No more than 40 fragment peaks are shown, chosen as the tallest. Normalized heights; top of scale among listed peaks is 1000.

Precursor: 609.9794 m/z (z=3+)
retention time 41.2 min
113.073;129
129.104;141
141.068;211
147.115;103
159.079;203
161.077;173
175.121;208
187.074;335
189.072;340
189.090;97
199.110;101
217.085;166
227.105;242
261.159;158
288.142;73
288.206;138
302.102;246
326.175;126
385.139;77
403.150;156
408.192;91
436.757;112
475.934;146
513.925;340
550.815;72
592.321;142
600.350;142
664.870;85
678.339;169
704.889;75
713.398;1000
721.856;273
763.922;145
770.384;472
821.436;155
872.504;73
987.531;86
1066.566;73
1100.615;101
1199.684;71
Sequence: ADDTPEVIDNRLEVNK, probability 99%
Molecular formula: C76H126N22O30
Monoisotopic mass: 1826.9010 Da
Precursor mass error: +8.4 ppm
Cleavages seen: 10 of 15
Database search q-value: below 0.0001
Residues the ladder does not order: A1-D2, N10-V14
Ions assigned: {"y1 +K": 147.115, "y2 +N": 261.159, "y7": 872.504, "y7^2": 436.757, "y8 +D": 987.531, "y9 +I": 1100.615, "y9^2": 550.815, "y10 +V": 1199.684, "y10^2": 600.350, "y11^2 +E": 664.870, "y12^2 +P": 713.398, "y13^2 +T": 763.922, "y14^2 +D": 821.436, "b2 +AD": 187.074, "b3 +D": 302.102, "b4 +T": 403.150, "y1-H2O": 129.104, "y12-NH3^2": 704.889, "b4-H2O": 385.139, "a2": 159.079, "internal-DT-CO": 189.090, "internal-TP": 199.110, "internal-DT": 217.085, "internal-PE": 227.105, "internal-PEV": 326.175}

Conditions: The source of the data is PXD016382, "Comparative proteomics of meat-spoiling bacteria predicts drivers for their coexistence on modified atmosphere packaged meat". Digestion protease: trypsin. Instrument and fragmentation method: Q Exactive HF-X, HCD.